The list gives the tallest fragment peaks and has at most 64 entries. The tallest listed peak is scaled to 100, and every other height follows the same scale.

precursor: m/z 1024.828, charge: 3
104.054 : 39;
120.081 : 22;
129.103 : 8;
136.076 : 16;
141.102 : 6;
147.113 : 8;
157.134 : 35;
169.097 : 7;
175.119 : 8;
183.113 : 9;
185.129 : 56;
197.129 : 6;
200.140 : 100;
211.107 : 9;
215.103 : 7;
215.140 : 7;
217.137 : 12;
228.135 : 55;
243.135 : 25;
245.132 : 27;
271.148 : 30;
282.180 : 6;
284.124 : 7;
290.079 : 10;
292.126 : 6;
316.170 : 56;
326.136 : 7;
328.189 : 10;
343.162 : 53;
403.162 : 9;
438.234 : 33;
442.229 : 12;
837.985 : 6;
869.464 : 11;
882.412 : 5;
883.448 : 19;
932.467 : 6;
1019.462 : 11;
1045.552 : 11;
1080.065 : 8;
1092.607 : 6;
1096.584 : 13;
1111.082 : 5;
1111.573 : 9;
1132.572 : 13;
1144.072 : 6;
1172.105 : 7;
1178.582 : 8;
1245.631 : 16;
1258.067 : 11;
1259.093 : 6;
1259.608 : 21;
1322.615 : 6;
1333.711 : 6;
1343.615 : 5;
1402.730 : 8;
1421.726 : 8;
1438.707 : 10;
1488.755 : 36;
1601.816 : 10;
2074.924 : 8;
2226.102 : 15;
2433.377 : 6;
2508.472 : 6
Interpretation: ALMLEC(+57.02)EGFEQYISGVILHDETVYQK
Chance of being right: 90%
Close rivals: none in contention
PTMs: carbamidomethylation on C6 | Backbone bonds with an ion: 11 of 25 | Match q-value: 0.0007
Explained peaks: 104.05 = immonium M, 120.08 = immonium F, 129.10 = y1-H2O, 136.08 = immonium Y, 147.11 = y1, 157.13 = a2, 185.13 = b2, 211.11 = y3-NH3++, 316.17 = b3, 403.16 = int LEC(+57.02), 438.23 = y3, 882.41 = y7, 1019.46 = y8, 1132.57 = y9, 1245.63 = y10, 1259.61 = b22-H2O++, 1322.62 = y22++, 1488.76 = y13, 2226.10 = y19

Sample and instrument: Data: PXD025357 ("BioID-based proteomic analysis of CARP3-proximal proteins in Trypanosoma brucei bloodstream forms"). The sample is from Trypanosoma brucei. Conditions of this sample: material: cells; time: bloodstream form. Proteins were subjected to digestion with trypsin. Analysis was carried out on Q Exactive. Processing: isotope clusters collapsed and converted to charge 1; other peaks left as measured.